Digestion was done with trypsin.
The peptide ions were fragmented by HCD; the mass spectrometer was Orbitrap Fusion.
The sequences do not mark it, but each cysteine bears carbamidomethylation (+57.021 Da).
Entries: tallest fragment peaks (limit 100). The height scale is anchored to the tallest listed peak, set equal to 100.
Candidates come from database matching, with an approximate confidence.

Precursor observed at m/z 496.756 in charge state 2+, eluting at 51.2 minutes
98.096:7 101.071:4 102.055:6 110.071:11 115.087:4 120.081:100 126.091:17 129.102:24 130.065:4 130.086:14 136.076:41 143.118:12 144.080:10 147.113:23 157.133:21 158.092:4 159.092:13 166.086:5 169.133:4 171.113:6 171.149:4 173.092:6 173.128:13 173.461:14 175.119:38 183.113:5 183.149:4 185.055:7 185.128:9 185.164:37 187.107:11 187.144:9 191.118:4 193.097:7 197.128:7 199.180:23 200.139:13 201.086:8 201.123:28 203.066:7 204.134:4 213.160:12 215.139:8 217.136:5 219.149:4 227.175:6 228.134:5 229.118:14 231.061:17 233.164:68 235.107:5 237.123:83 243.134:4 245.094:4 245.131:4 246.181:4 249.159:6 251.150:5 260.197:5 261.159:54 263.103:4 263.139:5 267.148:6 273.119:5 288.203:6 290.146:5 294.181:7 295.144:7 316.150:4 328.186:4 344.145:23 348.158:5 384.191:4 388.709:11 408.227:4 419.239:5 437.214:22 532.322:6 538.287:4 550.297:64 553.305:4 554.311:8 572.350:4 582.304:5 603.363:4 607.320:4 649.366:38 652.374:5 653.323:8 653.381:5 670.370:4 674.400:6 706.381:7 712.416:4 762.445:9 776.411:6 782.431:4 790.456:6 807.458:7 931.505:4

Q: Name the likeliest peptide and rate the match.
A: DDLVLFDR
Match confidence: 0.99

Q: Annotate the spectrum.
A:
175.119 y1
290.146 y2
437.214 y3
550.297 y4
649.366 y5
762.445 y6
231.061 b2
344.145 b3
158.092 y1-17
273.119 y2-17
538.287 b5-18
203.066 a2
316.150 a3
328.186 internal-DLV
120.081 F immonium

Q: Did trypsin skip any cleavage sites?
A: Count: 0.

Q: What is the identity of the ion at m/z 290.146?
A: m/z 290.146 is identified as y2, representing the last 2 residues (DR), charge 1+.

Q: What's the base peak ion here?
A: m/z 120.081 = F immonium; the immonium ion of phenylalanine.

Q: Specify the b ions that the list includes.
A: b2 and b3.